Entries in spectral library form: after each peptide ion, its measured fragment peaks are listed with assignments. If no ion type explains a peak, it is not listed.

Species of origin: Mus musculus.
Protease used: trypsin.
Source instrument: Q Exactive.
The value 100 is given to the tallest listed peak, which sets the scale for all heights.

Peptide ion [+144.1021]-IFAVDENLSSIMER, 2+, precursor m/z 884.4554
mz = 120.081; rel = 47; assignment = immonium F
mz = 145.108; rel = 90; assignment = tag ion
mz = 158.092; rel = 9; assignment = y1-NH3
mz = 175.119; rel = 100; assignment = y1
mz = 228.134; rel = 9; assignment = NL internal
mz = 230.199; rel = 31; assignment = a1
mz = 258.193; rel = 34; assignment = b1
mz = 359.119; rel = 9; assignment = DEN internal
mz = 405.261; rel = 31; assignment = b2
mz = 418.174; rel = 11; assignment = y3-NH3
mz = 448.304; rel = 12; assignment = a3
mz = 472.203; rel = 13; assignment = DENL internal
mz = 476.299; rel = 78; assignment = b3
mz = 575.368; rel = 18; assignment = b4
mz = 690.395; rel = 21; assignment = b5
mz = 722.349; rel = 17; assignment = y6
mz = 835.434; rel = 16; assignment = y7
mz = 932.450; rel = 10; assignment = y8-NH3
mz = 933.479; rel = 9; assignment = b7
mz = 949.477; rel = 29; assignment = y8
mz = 1060.510; rel = 12; assignment = y9-H2O
mz = 1061.501; rel = 17; assignment = y9-NH3
mz = 1078.516; rel = 63; assignment = y9
mz = 1193.545; rel = 39; assignment = y10
mz = 1292.615; rel = 32; assignment = y11
mz = 1363.645; rel = 28; assignment = y12
mz = 1510.726; rel = 40; assignment = y13
ID confidence: confident, 99%

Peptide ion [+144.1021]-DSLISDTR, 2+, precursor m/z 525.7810
mz = 145.109; rel = 35; assignment = tag ion
mz = 158.092; rel = 21; assignment = y1-NH3
mz = 175.119; rel = 56; assignment = y1
mz = 232.141; rel = 34; assignment = a1
mz = 259.140; rel = 9; assignment = y2-NH3
mz = 260.136; rel = 15; assignment = b1
mz = 276.166; rel = 100; assignment = y2
mz = 347.168; rel = 12; assignment = b2
mz = 432.258; rel = 14; assignment = a3
mz = 442.242; rel = 7; assignment = b3-H2O
mz = 460.252; rel = 35; assignment = b3
mz = 573.338; rel = 10; assignment = b4
mz = 591.312; rel = 7; assignment = y5
mz = 775.395; rel = 10; assignment = b6
mz = 791.427; rel = 17; assignment = y7
ID confidence: confident, 99%

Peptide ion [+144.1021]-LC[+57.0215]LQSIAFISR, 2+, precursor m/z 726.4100
mz = 120.081; rel = 28; assignment = immonium F
mz = 133.043; rel = 10; assignment = immonium C(cam)
mz = 145.108; rel = 60; assignment = tag ion
mz = 158.092; rel = 13; assignment = y1-NH3
mz = 175.119; rel = 59; assignment = y1
mz = 201.123; rel = 9; assignment = SI internal
mz = 219.113; rel = 7; assignment = AF internal
mz = 230.198; rel = 27; assignment = a1
mz = 245.124; rel = 21; assignment = y2-NH3
mz = 258.193; rel = 44; assignment = b1
mz = 262.151; rel = 20; assignment = y2
mz = 272.160; rel = 13; assignment = SIA internal
mz = 274.122; rel = 15; assignment = C[+57.0215]L internal
mz = 311.171; rel = 8; assignment = LQS-H2O internal
mz = 329.180; rel = 7; assignment = LQS internal
mz = 332.197; rel = 8; assignment = IAF internal
mz = 358.208; rel = 9; assignment = y3-NH3
mz = 375.234; rel = 11; assignment = y3
mz = 390.229; rel = 18; assignment = a2
mz = 402.180; rel = 12; assignment = C[+57.0215]LQ internal
mz = 418.224; rel = 54; assignment = b2
mz = 489.212; rel = 6; assignment = C[+57.0215]LQS internal
mz = 503.314; rel = 16; assignment = a3
mz = 522.303; rel = 13; assignment = y4
mz = 531.309; rel = 30; assignment = b3
mz = 593.341; rel = 29; assignment = y5
mz = 631.374; rel = 6; assignment = a4
mz = 659.367; rel = 29; assignment = b4
mz = 706.425; rel = 20; assignment = y6
mz = 718.402; rel = 7; assignment = a5
mz = 728.389; rel = 24; assignment = b5-H2O
mz = 746.400; rel = 24; assignment = b5
mz = 793.457; rel = 58; assignment = y7
mz = 841.472; rel = 13; assignment = b6-H2O
mz = 859.484; rel = 6; assignment = b6
mz = 903.506; rel = 9; assignment = y8-H2O
mz = 904.493; rel = 19; assignment = y8-NH3
mz = 921.516; rel = 59; assignment = y8
mz = 930.520; rel = 20; assignment = b7
mz = 1034.599; rel = 50; assignment = y9
mz = 1176.622; rel = 7; assignment = y10-H2O
mz = 1177.611; rel = 9; assignment = y10-NH3
mz = 1194.630; rel = 100; assignment = y10
ID confidence: confident, 99%